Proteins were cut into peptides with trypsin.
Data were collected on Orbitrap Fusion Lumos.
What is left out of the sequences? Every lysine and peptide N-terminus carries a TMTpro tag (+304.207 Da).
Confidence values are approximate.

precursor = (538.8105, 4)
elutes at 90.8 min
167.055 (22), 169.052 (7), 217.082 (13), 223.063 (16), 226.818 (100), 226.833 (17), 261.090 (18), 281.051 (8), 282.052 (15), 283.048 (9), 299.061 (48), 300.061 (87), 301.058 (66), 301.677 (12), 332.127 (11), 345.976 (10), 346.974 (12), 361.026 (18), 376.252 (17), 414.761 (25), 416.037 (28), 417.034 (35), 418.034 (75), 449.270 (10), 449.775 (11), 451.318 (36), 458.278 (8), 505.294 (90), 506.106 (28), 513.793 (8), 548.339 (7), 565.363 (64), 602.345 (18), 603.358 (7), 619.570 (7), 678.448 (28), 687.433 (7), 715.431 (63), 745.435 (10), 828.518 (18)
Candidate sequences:
1) AEPLISEMEAVINK [high]
Mods: only the fixed ones; Chemical formula: C83[13C]14H164N18[15N]4O29S; Monoisotopic mass: 2151.2106 Da; Neutral mass: 2151.213 Da; Stretches of unproven order: S6-V11
Fragment annotation: 332.127 int MEA; 376.252 b(1); 451.318 y(1); 505.294 b(2); 548.339 y(2)-NH3; 565.363 y(2); 602.345 b(3); 678.448 y(3); 687.433 a(4); 715.431 b(4); 828.518 b(5)